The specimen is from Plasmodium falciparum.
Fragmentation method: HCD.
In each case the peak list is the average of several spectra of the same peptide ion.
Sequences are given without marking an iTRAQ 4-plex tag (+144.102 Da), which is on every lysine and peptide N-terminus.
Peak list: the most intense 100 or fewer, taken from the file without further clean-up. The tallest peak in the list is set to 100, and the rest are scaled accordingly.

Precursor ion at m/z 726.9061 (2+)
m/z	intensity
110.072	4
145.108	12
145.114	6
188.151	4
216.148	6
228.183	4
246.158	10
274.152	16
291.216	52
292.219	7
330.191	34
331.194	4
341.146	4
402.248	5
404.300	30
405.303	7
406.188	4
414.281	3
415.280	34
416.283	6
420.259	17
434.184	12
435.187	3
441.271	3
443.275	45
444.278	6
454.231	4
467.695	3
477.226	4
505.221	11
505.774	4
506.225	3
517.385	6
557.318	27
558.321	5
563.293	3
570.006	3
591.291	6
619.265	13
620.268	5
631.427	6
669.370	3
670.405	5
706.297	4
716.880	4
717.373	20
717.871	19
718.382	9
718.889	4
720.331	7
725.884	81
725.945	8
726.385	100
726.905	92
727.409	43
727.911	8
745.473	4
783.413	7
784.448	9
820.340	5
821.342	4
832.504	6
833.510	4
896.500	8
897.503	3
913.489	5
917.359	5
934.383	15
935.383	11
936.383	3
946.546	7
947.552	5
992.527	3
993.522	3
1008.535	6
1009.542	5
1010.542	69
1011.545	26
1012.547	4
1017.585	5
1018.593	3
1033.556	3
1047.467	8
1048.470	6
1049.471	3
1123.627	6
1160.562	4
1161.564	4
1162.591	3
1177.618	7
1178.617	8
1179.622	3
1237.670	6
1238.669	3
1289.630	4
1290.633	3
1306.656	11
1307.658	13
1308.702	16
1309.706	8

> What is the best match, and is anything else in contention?
ANLPENIHEK, 0.99

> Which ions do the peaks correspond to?
H immonium 110.07 | whole tag 145.11 | a1 188.15 | b1 216.15 | y1 291.22 | y1+i 292.22 | b2 330.19 | b2+i 331.19 | int PEN 341.15 | y2-18 402.25 | a3 415.28 | a3+i 416.28 | y2 420.26 | b3 443.28 | b3+i 444.28 | int NLPE 454.23 | y7^2 505.77 | y3 557.32 | y3+i 558.32 | int PENIH 591.29 | b5 669.37 | y4 670.41 | int PENIHE 720.33 | precursor^2 726.91 | precursor^2+i 727.41 | precursor^2+2i 727.91 | b6 783.41 | y5 784.45 | b7 896.50 | b7+i 897.50 | y6 913.49 | y7-18 992.53 | y7-18+i 993.52 | y7 1010.54 | y7+i 1011.55 | y7+2i 1012.55 | b8 1033.56 | y8 1123.63 | b9 1162.59 | y9 1237.67 | y9+i 1238.67

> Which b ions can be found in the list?
b1, b2, b3, b5, b6, b7, b8 and b9.

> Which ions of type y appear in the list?
y1, y2, y3, y4, y5, y6, y7, y8 and y9.